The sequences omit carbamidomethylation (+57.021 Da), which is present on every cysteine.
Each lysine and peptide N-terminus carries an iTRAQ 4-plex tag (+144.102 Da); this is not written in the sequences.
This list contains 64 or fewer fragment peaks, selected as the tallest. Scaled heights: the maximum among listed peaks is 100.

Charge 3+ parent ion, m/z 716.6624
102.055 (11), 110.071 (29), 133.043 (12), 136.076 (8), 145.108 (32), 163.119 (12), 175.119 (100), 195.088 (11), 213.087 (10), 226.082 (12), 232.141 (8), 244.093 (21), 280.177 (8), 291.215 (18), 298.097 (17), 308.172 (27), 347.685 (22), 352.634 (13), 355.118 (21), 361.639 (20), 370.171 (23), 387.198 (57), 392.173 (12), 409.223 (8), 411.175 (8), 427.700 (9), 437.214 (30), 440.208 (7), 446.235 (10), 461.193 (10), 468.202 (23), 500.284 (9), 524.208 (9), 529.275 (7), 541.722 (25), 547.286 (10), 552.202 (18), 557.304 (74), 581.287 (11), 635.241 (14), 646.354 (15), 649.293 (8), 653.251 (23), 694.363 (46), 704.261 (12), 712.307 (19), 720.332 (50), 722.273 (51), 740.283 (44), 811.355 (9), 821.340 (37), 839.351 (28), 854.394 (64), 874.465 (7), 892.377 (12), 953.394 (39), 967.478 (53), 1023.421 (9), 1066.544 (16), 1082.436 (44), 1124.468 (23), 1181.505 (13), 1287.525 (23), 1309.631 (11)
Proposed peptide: SCCTSVNEVICHGIPDR
Chance of being right: 0.99
Bonds covered: 15 of 16
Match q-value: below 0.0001
Precursor neutral mass: 2146.965 Da
Peaks accounted for:
* 102.055 = immonium E
* 110.071 = immonium H
* 133.043 = immonium C(cam)
* 145.108 = tag ion
* 175.119 = y1
* 195.088 = internal HG
* 213.087 = internal PD
* 226.082 = internal NE-H2O
* 232.141 = b1
* 244.093 = internal NE
* 298.097 = internal CH
* 308.172 = internal HGI
* 347.685 = y6²⁺
* 355.118 = internal CHG
* 370.171 = y3-NH3
* 387.198 = y3
* 392.173 = b2
* 427.700 = y7²⁺
* 468.202 = internal ICHG
* 500.284 = y4
* 524.208 = a3
* 552.202 = b3
* 557.304 = y5
* 635.241 = b4-H2O
* 653.251 = b4
* 694.363 = y6
* 722.273 = b5-H2O
* 740.283 = b5
* 811.355 = a6
* 821.340 = b6-H2O
* 839.351 = b6
* 854.394 = y7
* 953.394 = b7
* 967.478 = y8
* 1066.544 = y9
* 1082.436 = b8
* 1181.505 = b9
* 1309.631 = y11

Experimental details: Sample: Mus musculus. Sample details: material: sperm; itraq mix: Cmtm4 knockout and wild type. enzyme=trypsin. The spectra were recorded on Q Exactive.